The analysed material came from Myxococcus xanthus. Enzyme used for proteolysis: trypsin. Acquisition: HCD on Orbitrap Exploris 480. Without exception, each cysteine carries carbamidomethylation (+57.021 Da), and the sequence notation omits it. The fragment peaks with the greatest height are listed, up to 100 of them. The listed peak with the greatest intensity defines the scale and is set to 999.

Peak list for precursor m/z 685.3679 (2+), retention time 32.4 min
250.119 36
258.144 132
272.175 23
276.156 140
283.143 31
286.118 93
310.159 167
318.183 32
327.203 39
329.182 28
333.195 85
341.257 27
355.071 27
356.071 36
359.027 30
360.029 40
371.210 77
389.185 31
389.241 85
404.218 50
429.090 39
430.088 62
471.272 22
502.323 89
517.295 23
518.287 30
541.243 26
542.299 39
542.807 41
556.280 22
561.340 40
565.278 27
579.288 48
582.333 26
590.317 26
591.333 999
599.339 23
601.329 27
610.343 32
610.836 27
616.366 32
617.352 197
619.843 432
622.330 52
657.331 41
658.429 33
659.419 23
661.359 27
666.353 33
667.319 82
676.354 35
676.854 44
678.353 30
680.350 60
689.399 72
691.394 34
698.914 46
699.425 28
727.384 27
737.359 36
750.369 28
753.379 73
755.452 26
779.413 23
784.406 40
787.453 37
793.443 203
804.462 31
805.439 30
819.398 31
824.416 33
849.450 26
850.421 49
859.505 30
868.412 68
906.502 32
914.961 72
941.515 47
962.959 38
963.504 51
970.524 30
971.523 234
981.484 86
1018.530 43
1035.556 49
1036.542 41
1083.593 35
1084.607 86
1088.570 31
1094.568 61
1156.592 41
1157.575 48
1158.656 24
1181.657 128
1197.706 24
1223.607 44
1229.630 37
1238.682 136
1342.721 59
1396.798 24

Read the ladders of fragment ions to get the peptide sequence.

The precursor is at m/z 685.3679, its charge is 2+, and its neutral mass is 1368.721 Da.

y series | from C-terminus | start H2O + H+ (19.018):
y2 276.156: +257.138 = a gap that could be E + K, or R + T
y3 389.241: +113.085 = L/I
y4 502.323: +113.082 = L/I
y5 617.352: +115.029 = D
y6 971.523: +354.171 = K(+226.08)
y7 1084.607: +113.084 = L/I
y8 1181.657: +97.050 = P
y9 1238.682: +57.025 = G
Mass difference, last y ion to MH+: 131.05 = M

In the b series, reading runs from the N-terminus and begins at a proton (1.007):
b(n) 286.118: +285.111 = an unresolved gap
b(n) 753.379: +467.261 = an unresolved gap
b(n) 868.412: +115.033 = D
b(n) 981.484: +113.072 = L/I
b(n) 1094.568: +113.084 = L/I
b(n) 1223.607: +129.039 = E
From the final b ion to the full peptide (MH+, water subtracted): 128.11 = K

Answer: the peptide is MGPLK[Biotin]DLLEK, with calculated mass 1368.715 Da. The ladders do not distinguish L from I.

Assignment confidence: 0.90
Fragment assignments:
* 258.144 = y2-H2O
* 276.156 = y2
* 286.118 = b3
* 389.241 = y3
* 502.323 = y4
* 542.807 = y7^2
* 582.333 = y8-H2O^2
* 591.333 = y8^2
* 599.339 = y5-H2O
* 610.836 = y9-H2O^2
* 617.352 = y5
* 619.843 = y9^2
* 676.354 = parent-H2O^2
* 676.854 = parent-NH3^2
* 753.379 = b5
* 868.412 = b6
* 971.523 = y6
* 981.484 = b7
* 1084.607 = y7
* 1094.568 = b8
* 1181.657 = y8
* 1223.607 = b9
* 1238.682 = y9